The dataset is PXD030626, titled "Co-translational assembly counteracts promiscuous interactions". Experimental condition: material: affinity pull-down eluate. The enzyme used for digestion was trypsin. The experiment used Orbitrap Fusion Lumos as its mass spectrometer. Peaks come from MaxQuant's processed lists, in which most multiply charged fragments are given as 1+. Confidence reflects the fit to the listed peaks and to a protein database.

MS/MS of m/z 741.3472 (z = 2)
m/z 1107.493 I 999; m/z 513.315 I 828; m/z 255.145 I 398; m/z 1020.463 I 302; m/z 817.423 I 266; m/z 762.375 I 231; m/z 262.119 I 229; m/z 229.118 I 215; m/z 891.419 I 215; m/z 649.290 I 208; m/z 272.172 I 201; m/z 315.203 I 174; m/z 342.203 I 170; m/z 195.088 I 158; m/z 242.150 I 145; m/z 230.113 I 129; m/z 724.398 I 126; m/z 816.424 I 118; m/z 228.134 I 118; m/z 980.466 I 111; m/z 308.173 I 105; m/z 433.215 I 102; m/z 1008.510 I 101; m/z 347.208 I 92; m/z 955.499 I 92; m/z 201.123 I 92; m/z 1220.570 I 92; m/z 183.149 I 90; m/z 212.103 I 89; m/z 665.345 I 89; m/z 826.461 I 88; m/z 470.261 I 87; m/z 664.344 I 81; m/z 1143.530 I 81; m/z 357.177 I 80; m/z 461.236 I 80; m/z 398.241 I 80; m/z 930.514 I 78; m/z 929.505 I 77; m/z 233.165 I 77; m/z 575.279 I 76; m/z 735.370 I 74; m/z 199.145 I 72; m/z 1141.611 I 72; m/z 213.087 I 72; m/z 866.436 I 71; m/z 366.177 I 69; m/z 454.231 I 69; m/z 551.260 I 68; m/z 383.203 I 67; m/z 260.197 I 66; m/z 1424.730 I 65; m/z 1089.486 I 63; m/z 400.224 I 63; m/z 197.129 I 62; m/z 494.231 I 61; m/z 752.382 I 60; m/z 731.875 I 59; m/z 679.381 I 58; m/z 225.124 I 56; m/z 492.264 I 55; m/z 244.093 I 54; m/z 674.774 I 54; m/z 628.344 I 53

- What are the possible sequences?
  GGFISEEISENGSR
Conf.: very strong, 99%
Other contenders: -

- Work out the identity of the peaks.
  y4 (433.215), y6 (649.290), y7 (762.375), y8 (891.419), y9 (1020.463), y10 (1107.493), y11 (1220.570), b3 (262.119), y10-H2O (1089.486)

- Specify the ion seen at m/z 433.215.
  m/z 433.215 is labelled y4, which refers to the last 4 residues (NGSR), charge 1+.